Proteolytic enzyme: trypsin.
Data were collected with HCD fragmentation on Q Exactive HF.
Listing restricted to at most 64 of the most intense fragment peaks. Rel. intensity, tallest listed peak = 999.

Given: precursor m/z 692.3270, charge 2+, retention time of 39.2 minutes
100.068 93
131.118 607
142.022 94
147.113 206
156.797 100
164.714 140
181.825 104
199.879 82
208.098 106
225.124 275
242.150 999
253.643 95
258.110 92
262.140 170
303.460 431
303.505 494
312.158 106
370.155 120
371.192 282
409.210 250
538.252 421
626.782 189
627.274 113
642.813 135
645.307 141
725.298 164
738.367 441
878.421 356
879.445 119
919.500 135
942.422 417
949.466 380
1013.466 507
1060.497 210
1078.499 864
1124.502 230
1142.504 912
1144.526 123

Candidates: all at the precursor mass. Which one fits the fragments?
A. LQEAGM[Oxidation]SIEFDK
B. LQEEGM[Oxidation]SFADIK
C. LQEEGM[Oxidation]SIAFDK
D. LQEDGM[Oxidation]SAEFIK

A - LQEAGM[Oxidation]SIEFDK.

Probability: 0.99
Matched peaks:
y1	147.11
b2-17	225.12
b2	242.15
internal QE	258.11
y2	262.14
b3	371.19
y3	409.21
y4	538.25
y11-18^2	626.78
y11-17^2	627.27
y6	738.37
y8-64	878.42
y8	942.42
y9-64	949.47
y9	1013.47
y10-64	1078.50
y10-18	1124.50
y10	1142.50